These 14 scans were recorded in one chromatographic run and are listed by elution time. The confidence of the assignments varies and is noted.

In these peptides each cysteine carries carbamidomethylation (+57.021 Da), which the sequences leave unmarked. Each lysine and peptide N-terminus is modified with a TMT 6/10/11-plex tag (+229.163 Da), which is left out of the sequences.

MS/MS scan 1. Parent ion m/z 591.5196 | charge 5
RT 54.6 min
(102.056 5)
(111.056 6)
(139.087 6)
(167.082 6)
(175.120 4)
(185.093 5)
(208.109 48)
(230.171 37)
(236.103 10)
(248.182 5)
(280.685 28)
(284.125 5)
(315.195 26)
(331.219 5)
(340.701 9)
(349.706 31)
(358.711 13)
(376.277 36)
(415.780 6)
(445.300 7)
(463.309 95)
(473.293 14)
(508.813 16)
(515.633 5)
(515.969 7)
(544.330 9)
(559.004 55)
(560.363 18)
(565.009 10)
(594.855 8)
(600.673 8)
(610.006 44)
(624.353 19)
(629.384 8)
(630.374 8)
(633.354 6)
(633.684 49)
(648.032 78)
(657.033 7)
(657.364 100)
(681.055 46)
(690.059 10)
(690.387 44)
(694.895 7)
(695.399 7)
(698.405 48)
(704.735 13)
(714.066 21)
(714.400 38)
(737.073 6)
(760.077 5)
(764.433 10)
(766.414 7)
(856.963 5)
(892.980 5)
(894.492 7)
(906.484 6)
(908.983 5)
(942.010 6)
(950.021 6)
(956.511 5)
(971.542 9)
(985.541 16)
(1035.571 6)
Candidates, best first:
#1 TAAKGEATAERPGEAAVASS[Phospho]PSK 0.98
Share of listed intensity explained: 59%
Bonds covered: 17 of 22
Interpreted peaks: {"imm. E": 102.056, "internal PS-H2O": 167.082, "internal PS": 185.093, "intact tag": 230.171, "y3^2+": 280.685, "internal PGE": 284.125, "y4-H3PO4^2+": 315.195, "b1": 331.219, "y5-H3PO4^2+": 358.711, "y1": 376.277, "b4^2+": 415.780, "a3": 445.300, "y2": 463.309, "b3": 473.293, "b6^2+": 508.813, "b11^3+": 515.633, "b11^3+ M+1": 515.969, "b7^2+": 544.330, "y3": 560.363, "b8^2+": 594.855, "b14^3+": 610.006, "y4-H3PO4": 629.384, "b9^2+": 630.374, "b15^3+": 633.684, "b16^3+": 657.364, "b17^3+": 690.387, "b10^2+": 694.895, "b10^2+ M+1": 695.399, "b18^3+": 714.066, "b18^3+ M+1": 714.400, "b11-NH3^2+": 764.433, "b15^2+": 950.021, "b16^2+": 985.541}

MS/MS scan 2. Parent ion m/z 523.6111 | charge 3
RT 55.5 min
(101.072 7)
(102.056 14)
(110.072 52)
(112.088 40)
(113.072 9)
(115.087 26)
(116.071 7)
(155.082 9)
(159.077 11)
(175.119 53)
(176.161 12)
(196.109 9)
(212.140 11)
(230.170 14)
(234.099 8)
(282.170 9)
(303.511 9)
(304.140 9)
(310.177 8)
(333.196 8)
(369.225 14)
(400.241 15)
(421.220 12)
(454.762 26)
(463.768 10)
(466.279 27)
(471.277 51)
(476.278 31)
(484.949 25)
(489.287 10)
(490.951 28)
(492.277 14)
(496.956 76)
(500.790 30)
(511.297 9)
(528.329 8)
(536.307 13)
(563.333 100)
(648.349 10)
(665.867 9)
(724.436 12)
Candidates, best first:
#1 TS[Phospho]APPSRPPPPR 0.70
#2 T[Phospho]SAPPSRPPPPR 0.25
Too few site-determining ions to place the modification firmly.
Interpreted peaks for the first candidate: {"imm. R-NH3": 112.088, "y1": 175.119, "intact tag": 230.170, "y5^2+": 282.170, "y3": 369.225, "b2-H3PO4": 400.241, "b7-H3PO4^2+": 454.762, "y4": 466.279, "b3-H3PO4": 471.277, "p-H3PO4^3+": 490.951, "y9-NH3^2+": 492.277, "y9^2+": 500.790, "y10^2+": 536.307, "y5": 563.333}

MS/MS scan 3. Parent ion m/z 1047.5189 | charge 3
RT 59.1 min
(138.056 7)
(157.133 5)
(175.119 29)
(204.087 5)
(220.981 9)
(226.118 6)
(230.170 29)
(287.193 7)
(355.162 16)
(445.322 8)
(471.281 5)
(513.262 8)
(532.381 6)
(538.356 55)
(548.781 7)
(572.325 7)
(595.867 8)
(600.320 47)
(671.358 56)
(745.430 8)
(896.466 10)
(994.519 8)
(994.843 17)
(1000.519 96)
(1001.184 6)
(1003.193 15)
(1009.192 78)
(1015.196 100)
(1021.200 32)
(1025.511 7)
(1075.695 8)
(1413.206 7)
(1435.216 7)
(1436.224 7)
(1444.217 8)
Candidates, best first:
#1 GPSEAPQEAEAEEGATS[Phospho]DGEKKR 0.60
#2 GPSEAPQEAEAEEGAT[Phospho]SDGEKKR 0.40
Too few site-determining ions to place the modification firmly.
Interpreted peaks for the first candidate: {"y1": 175.119, "intact tag": 230.170, "b1": 287.193, "internal PQE": 355.162, "y3^2+": 445.322, "b3": 471.281, "y2": 532.381, "y5^2+": 538.356, "a4": 572.325, "y6^2+": 595.867, "b4": 600.320, "b5": 671.358, "b7": 896.466, "b8": 1025.511, "y5": 1075.695}

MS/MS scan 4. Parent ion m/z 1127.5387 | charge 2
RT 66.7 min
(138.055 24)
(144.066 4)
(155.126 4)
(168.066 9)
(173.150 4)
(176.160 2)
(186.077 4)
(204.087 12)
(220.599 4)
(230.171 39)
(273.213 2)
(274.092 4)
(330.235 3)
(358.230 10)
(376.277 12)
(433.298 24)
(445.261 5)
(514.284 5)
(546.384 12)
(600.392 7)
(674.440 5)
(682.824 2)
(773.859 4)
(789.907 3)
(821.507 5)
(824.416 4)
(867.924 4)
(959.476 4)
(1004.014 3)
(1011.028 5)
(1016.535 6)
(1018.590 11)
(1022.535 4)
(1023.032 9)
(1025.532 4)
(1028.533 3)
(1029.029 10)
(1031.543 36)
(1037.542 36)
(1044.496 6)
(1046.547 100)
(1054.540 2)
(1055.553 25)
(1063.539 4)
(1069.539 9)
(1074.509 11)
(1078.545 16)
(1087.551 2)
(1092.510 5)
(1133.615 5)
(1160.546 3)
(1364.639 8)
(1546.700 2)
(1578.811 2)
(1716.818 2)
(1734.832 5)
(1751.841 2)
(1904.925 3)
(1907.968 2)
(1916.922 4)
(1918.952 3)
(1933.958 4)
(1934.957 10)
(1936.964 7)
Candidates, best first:
#1 QSS[Phospho]SSRDDNM[Oxidation]FQIGK 0.55
#2 QSSSS[Phospho]RDDNM[Oxidation]FQIGK 0.20
#3 QSSS[Phospho]SRDDNM[Oxidation]FQIGK 0.20
Too few site-determining ions to place the modification firmly.
Interpreted peaks for the first candidate: {"intact tag": 230.171, "a1": 330.235, "b1": 358.230, "y1": 376.277, "y2": 433.298, "b2": 445.261, "b3-H3PO4": 514.284, "y3": 546.384, "y4": 674.440, "y5": 821.507, "b7-H3PO4": 959.476, "y7-CH4SO": 1018.590, "b8-H3PO4": 1074.509, "p-H3PO4^2+": 1078.545, "y8-CH4SO": 1133.615, "y12-CH4SO": 1578.811}

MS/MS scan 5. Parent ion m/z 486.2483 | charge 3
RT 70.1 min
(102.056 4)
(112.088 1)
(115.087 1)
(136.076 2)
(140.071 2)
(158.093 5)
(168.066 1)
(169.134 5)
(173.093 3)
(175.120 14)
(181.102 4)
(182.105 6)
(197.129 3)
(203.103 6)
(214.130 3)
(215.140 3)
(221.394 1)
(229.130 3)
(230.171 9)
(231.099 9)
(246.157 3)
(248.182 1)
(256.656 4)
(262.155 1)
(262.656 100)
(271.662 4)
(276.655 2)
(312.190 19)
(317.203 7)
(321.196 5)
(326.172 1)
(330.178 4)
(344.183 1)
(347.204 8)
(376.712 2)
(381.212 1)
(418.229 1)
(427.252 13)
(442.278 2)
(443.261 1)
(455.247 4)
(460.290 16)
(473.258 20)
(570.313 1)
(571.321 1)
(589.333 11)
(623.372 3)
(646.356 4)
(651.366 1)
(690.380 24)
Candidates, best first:
#1 SSS[Phospho]PVTELTAR 0.80
#2 SS[Phospho]SPVTELTAR 0.20
Too few site-determining ions to place the modification firmly.
Interpreted peaks for the first candidate: {"imm. E": 102.056, "imm. R-NH3": 112.088, "y1-NH3": 158.093, "y1": 175.120, "y2-NH3": 229.130, "intact tag": 230.171, "y2": 246.157, "b1": 317.203, "internal TEL-H2O": 326.172, "y3-NH3": 330.178, "internal TEL": 344.183, "y3": 347.204, "y4-H2O": 442.278, "y4-NH3": 443.261, "y4": 460.290, "b3-H3PO4": 473.258, "b4-H3PO4": 570.313, "y5-H2O": 571.321, "y5": 589.333, "y6": 690.380}

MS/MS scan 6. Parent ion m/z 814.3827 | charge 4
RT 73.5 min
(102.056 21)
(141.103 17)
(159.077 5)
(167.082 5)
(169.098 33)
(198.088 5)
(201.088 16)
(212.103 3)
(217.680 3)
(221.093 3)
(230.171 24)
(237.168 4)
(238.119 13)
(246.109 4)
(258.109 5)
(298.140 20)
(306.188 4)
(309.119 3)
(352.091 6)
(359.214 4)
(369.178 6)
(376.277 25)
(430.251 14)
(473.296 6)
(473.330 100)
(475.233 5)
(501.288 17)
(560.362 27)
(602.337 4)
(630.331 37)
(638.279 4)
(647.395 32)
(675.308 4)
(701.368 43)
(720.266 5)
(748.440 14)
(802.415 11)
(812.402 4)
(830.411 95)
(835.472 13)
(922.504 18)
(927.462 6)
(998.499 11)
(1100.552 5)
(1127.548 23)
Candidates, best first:
#1 EAAEAEPAEPSS[Phospho]PAAEAEGASASSTSSPK 0.70
#2 EAAEAEPAEPS[Phospho]SPAAEAEGASASSTSSPK 0.15
#3 EAAEAEPAEPSSPAAEAEGAS[Phospho]ASSTSSPK 0.15
Too few site-determining ions to place the modification firmly.
Interpreted peaks for the first candidate: {"imm. E": 102.056, "internal PA-CO": 141.103, "internal AS": 159.077, "internal PA": 169.098, "internal AE": 201.088, "intact tag": 230.171, "y2^2+": 237.168, "internal SAS": 246.109, "internal AEG": 258.109, "internal AEP": 298.140, "internal PSS[Phospho]": 352.091, "b1": 359.214, "internal AEPA": 369.178, "y1": 376.277, "b2": 430.251, "a3": 473.296, "y2": 473.330, "b3": 501.288, "y3": 560.362, "a4": 602.337, "b4": 630.331, "y4": 647.395, "b5": 701.368, "y5": 748.440, "a6": 802.415, "b6-H2O": 812.402, "b6": 830.411, "y6": 835.472, "y7": 922.504, "b7": 927.462, "b8": 998.499, "b9": 1127.548}

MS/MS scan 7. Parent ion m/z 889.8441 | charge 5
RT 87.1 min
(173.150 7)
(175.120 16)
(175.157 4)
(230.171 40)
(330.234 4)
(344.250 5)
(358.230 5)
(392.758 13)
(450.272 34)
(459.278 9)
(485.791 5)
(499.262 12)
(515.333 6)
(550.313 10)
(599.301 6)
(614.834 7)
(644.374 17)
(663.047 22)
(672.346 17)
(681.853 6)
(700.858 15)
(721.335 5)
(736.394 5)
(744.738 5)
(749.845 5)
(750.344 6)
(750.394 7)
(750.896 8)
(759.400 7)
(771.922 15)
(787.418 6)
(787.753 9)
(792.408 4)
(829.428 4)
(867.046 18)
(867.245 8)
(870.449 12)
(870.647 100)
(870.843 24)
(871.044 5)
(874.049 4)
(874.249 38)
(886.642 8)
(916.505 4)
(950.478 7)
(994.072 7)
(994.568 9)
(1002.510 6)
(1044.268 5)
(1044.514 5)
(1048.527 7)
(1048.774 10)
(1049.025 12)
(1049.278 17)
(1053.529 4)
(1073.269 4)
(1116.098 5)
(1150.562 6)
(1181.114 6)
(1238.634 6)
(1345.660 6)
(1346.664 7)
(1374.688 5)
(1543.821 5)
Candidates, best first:
#1 QKS[Phospho]DAEEDGVTGSQDEEDSKPKAEEDEILNR 0.99
Share of listed intensity explained: 46%
Bonds covered: 13 of 30
Interpreted peaks: {"y1": 175.120, "intact tag": 230.171, "a1": 330.234, "b1": 358.230, "b3-H3PO4^2+": 392.758, "b4-H3PO4^2+": 450.272, "b5-H3PO4^2+": 485.791, "b4^2+": 499.262, "y4": 515.333, "b6-H3PO4^2+": 550.313, "b6^2+": 599.301, "b7-H3PO4^2+": 614.834, "y5": 644.374, "y13^3+": 663.047, "b8-H3PO4^2+": 672.346, "b9-H3PO4^2+": 700.858, "b8^2+": 721.335, "b9^2+": 749.845, "b9^2+ M+1": 750.344, "b10-H3PO4^2+": 750.394, "b10-H3PO4^2+ M+1": 750.896, "y6": 759.400, "y11^2+": 771.922, "y16^3+": 787.418, "y16^3+ M+1": 787.753, "b12-H3PO4^2+": 829.428, "y13^2+": 994.072, "y13^2+ M+1": 994.568, "y15^2+": 1116.098}

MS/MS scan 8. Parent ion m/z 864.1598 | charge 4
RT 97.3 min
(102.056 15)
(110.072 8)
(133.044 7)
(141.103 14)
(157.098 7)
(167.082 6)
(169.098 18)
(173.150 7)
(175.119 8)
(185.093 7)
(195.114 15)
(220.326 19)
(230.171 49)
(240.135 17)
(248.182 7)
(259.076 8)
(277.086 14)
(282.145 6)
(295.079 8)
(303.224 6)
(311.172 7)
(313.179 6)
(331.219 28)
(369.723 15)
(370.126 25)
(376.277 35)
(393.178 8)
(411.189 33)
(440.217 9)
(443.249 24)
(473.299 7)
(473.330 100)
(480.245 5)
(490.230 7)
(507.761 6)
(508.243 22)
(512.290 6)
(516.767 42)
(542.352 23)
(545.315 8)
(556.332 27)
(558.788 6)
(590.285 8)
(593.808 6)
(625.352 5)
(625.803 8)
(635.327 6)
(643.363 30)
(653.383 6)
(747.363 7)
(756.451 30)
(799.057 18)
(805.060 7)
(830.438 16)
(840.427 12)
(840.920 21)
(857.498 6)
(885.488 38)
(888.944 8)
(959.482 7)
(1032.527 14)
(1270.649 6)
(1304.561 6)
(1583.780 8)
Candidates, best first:
#1 TPQSLEM[Oxidation]M[Oxidation]AIESPPPSEPAAAECQS[Phospho]PK 0.99
Share of listed intensity explained: 68%
Bonds covered: 8 of 26
Interpreted peaks: {"imm. E": 102.056, "imm. C(cam)": 133.044, "internal PA-CO": 141.103, "internal SP-CO": 157.098, "internal SP-H2O": 167.082, "internal PA": 169.098, "internal SP": 185.093, "internal PP": 195.114, "intact tag": 230.171, "internal PAA": 240.135, "internal EM[Oxidation]-H2O": 259.076, "internal EM[Oxidation]": 277.086, "internal SPP": 282.145, "internal M[Oxidation]M[Oxidation]": 295.079, "a1": 303.224, "internal PAAA": 311.172, "b1": 331.219, "y1": 376.277, "internal ESPP": 411.189, "internal PAAAE": 440.217, "y2": 473.330, "y6-H3PO4^2+": 480.245, "internal PPPSE": 508.243, "y3-H3PO4": 542.352, "b3": 556.332, "b4-H2O": 625.352, "y10-H3PO4^2+": 635.327, "b4": 643.363, "b5": 756.451, "y5-H3PO4": 830.438, "y14-H3PO4^2+": 840.427, "a6": 857.498, "b6": 885.488, "y15-H3PO4^2+": 888.944, "y6-H3PO4": 959.482, "b7": 1032.527}

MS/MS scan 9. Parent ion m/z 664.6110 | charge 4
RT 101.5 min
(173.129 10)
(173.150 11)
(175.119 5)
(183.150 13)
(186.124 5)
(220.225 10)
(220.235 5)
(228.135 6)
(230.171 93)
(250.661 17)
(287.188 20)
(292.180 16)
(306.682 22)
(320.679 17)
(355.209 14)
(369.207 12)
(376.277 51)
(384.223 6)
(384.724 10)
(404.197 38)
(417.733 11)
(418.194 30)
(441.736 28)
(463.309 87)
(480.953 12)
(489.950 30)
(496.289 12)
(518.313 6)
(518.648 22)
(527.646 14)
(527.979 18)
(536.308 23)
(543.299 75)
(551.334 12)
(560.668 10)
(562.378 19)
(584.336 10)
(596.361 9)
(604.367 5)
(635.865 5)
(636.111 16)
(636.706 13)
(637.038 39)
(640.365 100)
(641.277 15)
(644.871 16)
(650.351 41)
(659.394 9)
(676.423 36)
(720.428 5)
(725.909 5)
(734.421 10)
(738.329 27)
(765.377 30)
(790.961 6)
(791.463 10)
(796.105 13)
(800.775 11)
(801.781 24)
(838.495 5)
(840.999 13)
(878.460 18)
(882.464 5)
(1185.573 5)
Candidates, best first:
#1 NRT[Phospho]PSDVKELVLDNCK 0.70
#2 NRTPS[Phospho]DVKELVLDNCK 0.25
Too few site-determining ions to place the modification firmly.
Interpreted peaks for the first candidate: {"intact tag": 230.171, "b2^2+": 250.661, "b3-H3PO4^2+": 292.180, "y1": 376.277, "b5-H3PO4^2+": 384.223, "b6-H3PO4^2+": 441.736, "y2": 536.308, "y3": 650.351, "b9-H3PO4^2+": 734.421, "y4": 765.377, "b10-H3PO4^2+": 790.961, "b10-H3PO4^2+ M+1": 791.463, "y10^2+": 838.495, "y5": 878.460, "b6-H3PO4": 882.464}

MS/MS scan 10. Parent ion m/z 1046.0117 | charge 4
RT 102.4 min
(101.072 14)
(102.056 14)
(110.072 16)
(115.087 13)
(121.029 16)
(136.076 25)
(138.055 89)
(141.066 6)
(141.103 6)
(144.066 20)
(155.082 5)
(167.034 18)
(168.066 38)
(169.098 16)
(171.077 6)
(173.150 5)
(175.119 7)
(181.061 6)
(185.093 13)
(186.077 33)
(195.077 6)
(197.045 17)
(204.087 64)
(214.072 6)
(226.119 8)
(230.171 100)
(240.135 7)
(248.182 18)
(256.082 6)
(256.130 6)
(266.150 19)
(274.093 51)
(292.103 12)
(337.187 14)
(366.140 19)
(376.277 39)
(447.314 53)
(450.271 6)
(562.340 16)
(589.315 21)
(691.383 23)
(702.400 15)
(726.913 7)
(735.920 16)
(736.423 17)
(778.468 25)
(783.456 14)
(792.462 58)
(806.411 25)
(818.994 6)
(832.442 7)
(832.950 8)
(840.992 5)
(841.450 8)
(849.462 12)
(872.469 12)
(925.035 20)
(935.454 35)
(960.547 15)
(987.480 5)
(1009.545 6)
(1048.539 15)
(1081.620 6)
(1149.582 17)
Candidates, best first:
#1 NSSAITS[Phospho]PKGSLPPAALESSDS[Phospho]TNTTIEDEDAK 0.15
#2 NSSAITS[Phospho]PKGSLPPAALESS[Phospho]DSTNTTIEDEDAK 0.15
#3 NSSAITS[Phospho]PKGSLPPAALES[Phospho]SDSTNTTIEDEDAK 0.15
#4 NSSAITS[Phospho]PKGSLPPAALESSDST[Phospho]NTTIEDEDAK 0.10
Too few site-determining ions to place the modification firmly.
Interpreted peaks for the first candidate: {"imm. E": 102.056, "intact tag": 230.171, "internal PAA": 240.135, "internal PPA": 266.150, "y4-H2O^2+": 337.187, "y1": 376.277, "y2": 447.314, "internal PPAAL": 450.271, "y3": 562.340, "b4": 589.315, "y4": 691.383, "b5": 702.400, "b11-H3PO4^2+": 735.920, "b11-H3PO4^2+ M+1": 736.423, "b12-H3PO4^2+": 792.462, "y5": 806.411, "b12-H2O^2+": 832.442, "b12-H2O^2+ M+1": 832.950, "b13-H3PO4^2+": 840.992, "b12^2+": 841.450, "b7-H3PO4": 872.469, "b15-H3PO4^2+": 925.035, "y6": 935.454, "b16-H3PO4^2+": 960.547, "b16^2+": 1009.545, "y7": 1048.539, "b18-H3PO4^2+": 1081.620, "y8": 1149.582}

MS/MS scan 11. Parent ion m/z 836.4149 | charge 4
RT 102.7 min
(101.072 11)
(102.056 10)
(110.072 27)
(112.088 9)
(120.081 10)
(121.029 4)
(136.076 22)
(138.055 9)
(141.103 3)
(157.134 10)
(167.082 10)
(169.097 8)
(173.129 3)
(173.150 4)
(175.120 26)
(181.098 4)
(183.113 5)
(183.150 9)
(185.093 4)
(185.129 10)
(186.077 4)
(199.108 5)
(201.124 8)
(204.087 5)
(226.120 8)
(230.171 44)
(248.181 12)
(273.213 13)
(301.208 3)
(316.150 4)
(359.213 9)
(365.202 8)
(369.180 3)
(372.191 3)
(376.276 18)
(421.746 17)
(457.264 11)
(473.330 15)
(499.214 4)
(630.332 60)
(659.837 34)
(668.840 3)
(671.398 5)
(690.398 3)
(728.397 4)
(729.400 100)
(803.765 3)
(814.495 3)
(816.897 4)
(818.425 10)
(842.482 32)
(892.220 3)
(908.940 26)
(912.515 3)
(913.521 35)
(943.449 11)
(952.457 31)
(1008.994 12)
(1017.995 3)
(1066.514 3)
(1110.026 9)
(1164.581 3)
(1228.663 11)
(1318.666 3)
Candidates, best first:
#1 EVGDVIALSDISPSGAADHSQEPS[Phospho]PVGSRR 0.85
#2 EVGDVIALSDISPSGAADHS[Phospho]QEPSPVGSRR 0.10
Too few site-determining ions to place the modification firmly.
Share of listed intensity explained: 72%
Bonds covered: 9 of 29
Interpreted peaks for the first candidate: {"imm. Q": 101.072, "imm. E": 102.056, "imm. H": 110.072, "imm. R-NH3": 112.088, "internal IA-CO": 157.134, "internal SP-H2O": 167.082, "internal LS-CO": 173.129, "y1": 175.120, "internal LS-H2O": 183.113, "internal SP": 185.093, "internal IA": 185.129, "internal LS": 201.124, "intact tag": 230.171, "internal LSD": 316.150, "b1": 359.213, "y4-H2O": 457.264, "internal PSGAAD": 499.214, "b4": 630.332, "y12-H3PO4^2+": 659.837, "y6": 671.398, "b5": 729.400, "a6": 814.495, "y16-H3PO4^2+": 816.897, "b6": 842.482, "y18-H3PO4^2+": 908.940, "b7": 913.521, "y27^3+": 943.449, "y19-H3PO4^2+": 952.457, "y20-H3PO4^2+": 1008.994, "y21-H3PO4^2+": 1066.514, "y22-H3PO4^2+": 1110.026, "b10": 1228.663, "y12-H3PO4": 1318.666}

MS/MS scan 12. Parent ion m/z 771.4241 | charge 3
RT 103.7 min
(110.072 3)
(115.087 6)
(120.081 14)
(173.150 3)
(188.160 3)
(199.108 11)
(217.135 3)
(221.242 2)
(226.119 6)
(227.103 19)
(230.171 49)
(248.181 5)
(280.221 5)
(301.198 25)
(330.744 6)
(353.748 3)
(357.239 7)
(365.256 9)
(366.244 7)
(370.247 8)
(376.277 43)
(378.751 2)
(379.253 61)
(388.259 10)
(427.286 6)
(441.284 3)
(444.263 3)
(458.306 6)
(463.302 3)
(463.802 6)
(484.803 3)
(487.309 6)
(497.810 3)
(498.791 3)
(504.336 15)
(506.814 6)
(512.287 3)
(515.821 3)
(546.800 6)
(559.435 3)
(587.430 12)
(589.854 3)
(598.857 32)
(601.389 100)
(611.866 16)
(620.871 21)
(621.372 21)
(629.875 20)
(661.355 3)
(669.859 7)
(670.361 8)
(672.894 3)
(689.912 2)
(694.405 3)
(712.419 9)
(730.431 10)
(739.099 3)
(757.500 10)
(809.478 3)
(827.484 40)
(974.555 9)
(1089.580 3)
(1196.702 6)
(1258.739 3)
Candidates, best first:
#1 KTS[Phospho]PASLDFPEPQK 0.95
Share of listed intensity explained: 72%
Bonds covered: 9 of 13
Interpreted peaks: {"imm. F": 120.081, "internal PE-CO": 199.108, "internal PQ": 226.119, "internal PE": 227.103, "intact tag": 230.171, "y3^2+": 301.198, "y1": 376.277, "b3-H3PO4^2+": 379.253, "b5-H3PO4^2+": 463.302, "y2-NH3": 487.309, "y2": 504.336, "b6-H3PO4^2+": 506.814, "b5^2+": 512.287, "b6-H2O^2+": 546.800, "a1": 559.435, "b1": 587.430, "y3": 601.389, "b8-H3PO4^2+": 620.871, "b8-H3PO4^2+ M+1": 621.372, "b8^2+": 669.859, "b8^2+ M+1": 670.361, "b9-H3PO4^2+": 694.405, "y4-H2O": 712.419, "y4": 730.431, "b3-H3PO4": 757.500, "y5-H2O": 809.478, "y5": 827.484, "y6": 974.555, "y7": 1089.580}

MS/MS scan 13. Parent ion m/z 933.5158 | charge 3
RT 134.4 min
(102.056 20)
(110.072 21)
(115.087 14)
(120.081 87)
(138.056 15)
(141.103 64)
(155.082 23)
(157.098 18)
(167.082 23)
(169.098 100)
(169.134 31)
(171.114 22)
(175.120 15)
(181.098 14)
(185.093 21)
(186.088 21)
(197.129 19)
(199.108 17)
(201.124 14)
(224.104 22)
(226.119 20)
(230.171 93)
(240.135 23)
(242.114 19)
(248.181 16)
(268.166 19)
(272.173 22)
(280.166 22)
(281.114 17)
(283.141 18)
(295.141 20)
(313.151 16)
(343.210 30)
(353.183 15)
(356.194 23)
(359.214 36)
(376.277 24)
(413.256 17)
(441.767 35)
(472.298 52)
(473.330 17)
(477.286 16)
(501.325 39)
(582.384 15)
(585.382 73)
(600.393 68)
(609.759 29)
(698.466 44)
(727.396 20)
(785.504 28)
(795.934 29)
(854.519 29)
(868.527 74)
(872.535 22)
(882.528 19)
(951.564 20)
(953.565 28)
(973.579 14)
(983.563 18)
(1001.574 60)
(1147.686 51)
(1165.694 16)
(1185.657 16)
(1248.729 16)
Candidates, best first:
#1 ELILSSEPSPAVTPVT[Phospho]PTTLIAPR 0.95
Share of listed intensity explained: 41%
Bonds covered: 12 of 23
Interpreted peaks: {"imm. E": 102.056, "y1": 175.120, "intact tag": 230.171, "internal PAV": 268.166, "y2": 272.173, "y3": 343.210, "internal PSPA": 353.183, "b1": 359.214, "b2": 472.298, "b3": 585.382, "b4": 698.466, "b5": 785.504, "b6-H2O": 854.519, "y8": 868.527, "b6": 872.535, "y9-H3PO4": 951.564, "a7": 973.579, "b7-H2O": 983.563, "b7": 1001.574, "y11-H3PO4": 1147.686, "b9": 1185.657, "y12-H3PO4": 1248.729}

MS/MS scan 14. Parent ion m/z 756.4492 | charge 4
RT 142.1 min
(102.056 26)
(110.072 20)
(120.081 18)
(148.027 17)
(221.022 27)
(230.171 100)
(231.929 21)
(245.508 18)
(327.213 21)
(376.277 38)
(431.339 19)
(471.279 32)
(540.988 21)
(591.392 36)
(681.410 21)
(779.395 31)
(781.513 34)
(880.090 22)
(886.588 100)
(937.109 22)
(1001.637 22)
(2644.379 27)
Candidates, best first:
#1 ATS[Phospho]PLIEETPIGSIKDKVK 0.75
#2 AT[Phospho]SPLIEETPIGSIKDKVK 0.10
Too few site-determining ions to place the modification firmly.
Interpreted peaks for the first candidate: {"imm. E": 102.056, "intact tag": 230.171, "y1": 376.277, "b3-H3PO4": 471.279, "y10^3+": 591.392, "b5-H3PO4": 681.410, "b5": 779.395, "y8^2+": 781.513, "y10^2+": 886.588, "y11^2+": 937.109, "y12^2+": 1001.637}

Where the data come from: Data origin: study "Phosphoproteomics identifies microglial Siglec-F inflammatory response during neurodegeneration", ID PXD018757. The sample is from Mus musculus. Sample details: method: TMT labelled, phosphopeptide enrichment, LC-MS/MS. Peptides were produced with trypsin as the protease. The fragmentation method was HCD.